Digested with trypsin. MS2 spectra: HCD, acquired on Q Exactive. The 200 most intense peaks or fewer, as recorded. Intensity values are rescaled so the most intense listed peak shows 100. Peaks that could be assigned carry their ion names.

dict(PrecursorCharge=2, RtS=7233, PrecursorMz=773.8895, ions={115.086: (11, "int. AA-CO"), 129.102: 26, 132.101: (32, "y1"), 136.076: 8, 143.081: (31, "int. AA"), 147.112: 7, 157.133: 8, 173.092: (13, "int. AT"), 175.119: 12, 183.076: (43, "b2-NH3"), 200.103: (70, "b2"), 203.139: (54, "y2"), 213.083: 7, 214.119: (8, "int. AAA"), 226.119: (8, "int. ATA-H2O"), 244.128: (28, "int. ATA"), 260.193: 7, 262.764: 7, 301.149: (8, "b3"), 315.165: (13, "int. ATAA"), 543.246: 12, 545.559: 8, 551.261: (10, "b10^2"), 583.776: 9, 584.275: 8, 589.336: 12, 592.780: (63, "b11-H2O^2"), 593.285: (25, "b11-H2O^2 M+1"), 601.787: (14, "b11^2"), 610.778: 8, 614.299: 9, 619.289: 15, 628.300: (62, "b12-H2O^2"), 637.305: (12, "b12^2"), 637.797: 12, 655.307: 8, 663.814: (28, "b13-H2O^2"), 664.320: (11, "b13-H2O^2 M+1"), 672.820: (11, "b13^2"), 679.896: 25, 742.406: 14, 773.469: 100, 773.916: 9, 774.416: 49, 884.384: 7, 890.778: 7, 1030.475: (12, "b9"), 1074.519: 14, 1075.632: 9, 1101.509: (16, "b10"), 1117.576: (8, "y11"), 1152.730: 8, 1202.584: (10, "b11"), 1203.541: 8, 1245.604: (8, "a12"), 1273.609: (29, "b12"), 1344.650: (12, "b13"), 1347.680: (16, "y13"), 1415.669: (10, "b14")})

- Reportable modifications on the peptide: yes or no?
  No, none to report.

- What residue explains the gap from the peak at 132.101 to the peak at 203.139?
  Gap of 71.038 observed, consistent with residue mass 71.037 for alanine (A).

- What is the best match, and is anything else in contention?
  AQTEETDRVATAAAI
Conf.: 99%

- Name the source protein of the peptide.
  L-threonine 3-dehydrogenase, mitochondrial (TRIADDRAFT_24631, B3RV82, Trichoplax adhaerens), residues 288 to 302.

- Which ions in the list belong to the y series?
  y1, y2, y11 and y13.

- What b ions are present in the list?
  b2, b3, b9, b10, b11, b12, b13 and b14.

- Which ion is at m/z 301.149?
  At m/z 301.149: b3, corresponding to the first 3 residues (AQT), charge 1+.